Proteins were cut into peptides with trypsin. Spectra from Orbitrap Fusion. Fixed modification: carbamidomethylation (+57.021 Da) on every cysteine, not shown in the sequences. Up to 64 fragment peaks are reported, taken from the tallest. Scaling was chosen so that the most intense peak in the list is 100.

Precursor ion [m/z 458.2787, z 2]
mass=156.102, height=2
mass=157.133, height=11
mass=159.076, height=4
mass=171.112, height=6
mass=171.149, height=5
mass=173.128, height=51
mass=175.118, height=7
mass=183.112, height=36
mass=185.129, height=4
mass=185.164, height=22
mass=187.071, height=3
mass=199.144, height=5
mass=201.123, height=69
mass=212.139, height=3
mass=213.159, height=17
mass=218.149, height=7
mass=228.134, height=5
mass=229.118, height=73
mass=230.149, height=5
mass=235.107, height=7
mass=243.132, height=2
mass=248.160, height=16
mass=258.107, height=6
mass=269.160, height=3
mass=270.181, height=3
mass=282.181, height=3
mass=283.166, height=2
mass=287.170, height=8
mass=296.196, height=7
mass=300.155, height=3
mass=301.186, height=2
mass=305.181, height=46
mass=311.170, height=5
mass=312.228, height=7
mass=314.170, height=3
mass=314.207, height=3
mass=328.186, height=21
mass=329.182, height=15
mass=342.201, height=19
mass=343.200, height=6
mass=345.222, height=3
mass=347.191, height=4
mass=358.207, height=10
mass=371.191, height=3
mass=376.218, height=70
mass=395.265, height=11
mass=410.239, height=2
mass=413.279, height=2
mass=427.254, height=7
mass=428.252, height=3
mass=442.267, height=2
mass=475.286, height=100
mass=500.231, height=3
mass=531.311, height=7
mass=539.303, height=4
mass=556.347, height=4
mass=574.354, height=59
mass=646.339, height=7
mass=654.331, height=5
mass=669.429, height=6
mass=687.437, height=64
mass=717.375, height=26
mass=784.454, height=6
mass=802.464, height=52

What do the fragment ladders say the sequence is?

Precursor m/z 458.2787 at 2+ works out to 914.543 Da neutral mass.

y ladder as read from the C-terminus, with water plus a proton (19.018) as the base:
y2 248.160: +229.142 = a gap consistent with K + T
y3 305.181: +57.021 = G
y4 376.218: +71.037 = A
y5 475.286: +99.068 = V
y6 574.354: +99.068 = V
y7 687.437: +113.083 = L/I
y8 802.464: +115.027 = D
How far from the last y ion to MH+? 113.09 = L/I

From a start of one proton (1.007), the b ions read from the N-terminal end:
b2 229.118: +228.111 = a gap consistent with D + L/I, or E + V, or M + P
b3 342.201: +113.083 = L/I

Sequence with mass gaps: LDLVVAG[229.142 Da]. Each L may be isoleucine.

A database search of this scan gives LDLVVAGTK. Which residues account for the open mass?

Gap 229.142 -> TK (229.143)
The whole peptide comes to 914.544 Da, against 914.543 measured.

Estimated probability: 99%
Fragment annotation: 248.16: y2; 305.18: y3; 376.22: y4; 475.29: y5; 574.35: y6; 687.44: y7; 802.46: y8; 229.12: b2; 342.20: b3; 230.15: y2-18; 287.17: y3-18; 358.21: y4-18; 556.35: y6-18; 669.43: y7-18; 784.45: y8-18; 201.12: a2; 314.21: a3; 159.08: internal GT; 171.11: internal VA; 171.15: internal VV-28; 185.16: internal LV-28; 199.14: internal VV; 213.16: internal LV; 228.13: internal VAG; 270.18: internal VVA; 312.23: internal LVV; 328.19: internal DLV; 329.18: internal VAGT; 427.25: internal DLVV